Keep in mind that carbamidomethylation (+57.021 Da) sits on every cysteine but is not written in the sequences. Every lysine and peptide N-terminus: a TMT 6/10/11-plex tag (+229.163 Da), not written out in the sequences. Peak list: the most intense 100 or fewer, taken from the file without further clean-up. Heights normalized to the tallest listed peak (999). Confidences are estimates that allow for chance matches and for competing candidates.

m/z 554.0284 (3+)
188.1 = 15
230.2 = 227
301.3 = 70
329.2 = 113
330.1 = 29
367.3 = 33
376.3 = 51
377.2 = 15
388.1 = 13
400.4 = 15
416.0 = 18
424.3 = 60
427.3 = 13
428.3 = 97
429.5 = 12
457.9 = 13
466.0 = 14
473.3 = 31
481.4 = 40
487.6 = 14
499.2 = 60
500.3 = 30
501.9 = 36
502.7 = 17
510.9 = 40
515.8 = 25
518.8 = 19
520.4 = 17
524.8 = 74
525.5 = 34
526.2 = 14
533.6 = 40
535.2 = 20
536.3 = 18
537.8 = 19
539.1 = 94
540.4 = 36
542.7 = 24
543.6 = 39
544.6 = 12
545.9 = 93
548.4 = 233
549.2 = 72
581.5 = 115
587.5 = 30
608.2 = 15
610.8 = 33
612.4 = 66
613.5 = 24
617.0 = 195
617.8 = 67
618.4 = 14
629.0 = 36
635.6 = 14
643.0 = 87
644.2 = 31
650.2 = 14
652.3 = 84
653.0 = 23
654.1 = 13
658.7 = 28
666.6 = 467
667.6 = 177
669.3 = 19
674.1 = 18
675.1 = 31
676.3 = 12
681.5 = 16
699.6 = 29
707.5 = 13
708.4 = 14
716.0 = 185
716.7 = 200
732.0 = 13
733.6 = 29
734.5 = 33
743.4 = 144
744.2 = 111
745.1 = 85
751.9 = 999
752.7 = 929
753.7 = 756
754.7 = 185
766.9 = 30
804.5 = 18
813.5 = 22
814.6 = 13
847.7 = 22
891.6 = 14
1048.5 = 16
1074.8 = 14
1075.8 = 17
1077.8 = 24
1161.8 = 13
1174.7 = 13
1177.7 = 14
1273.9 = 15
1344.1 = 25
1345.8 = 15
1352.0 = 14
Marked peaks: 376.3 y1 | 733.6 y2 | 367.3 y2++ | 847.7 y3 | 424.3 y3++ | 524.8 y5++ | 581.5 y6++ | 617.0 y7++ | 666.6 y8++ | 329.2 b1 | 428.3 b2 | 499.2 b3 | 612.4 b4 | 699.6 b5 | 813.5 b6 | 643.0 b8++ | 301.3 a1 | 548.4 prec-H2O+++ | 377.2 y1 M+1 | 429.5 b2 M+1 | 613.5 b4 M+1 | 814.6 b6 M+1
Call: VVALSNNKK, very high
Elemental formula: C66[13C]12H137N16[15N]3O19
Share of listed intensity explained: 25%
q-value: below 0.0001
From protein: Erbin (ERBIN, Q96RT1)
Protein positions: 626-634
Neutral mass: 1659.063 Da

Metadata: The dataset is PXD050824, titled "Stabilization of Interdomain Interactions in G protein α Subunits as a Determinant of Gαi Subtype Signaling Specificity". Sample species: Homo sapiens. The digestion used trypsin. Acquisition: CID on Orbitrap Fusion. Fragment masses are of low resolution, good to about 0.5 m/z.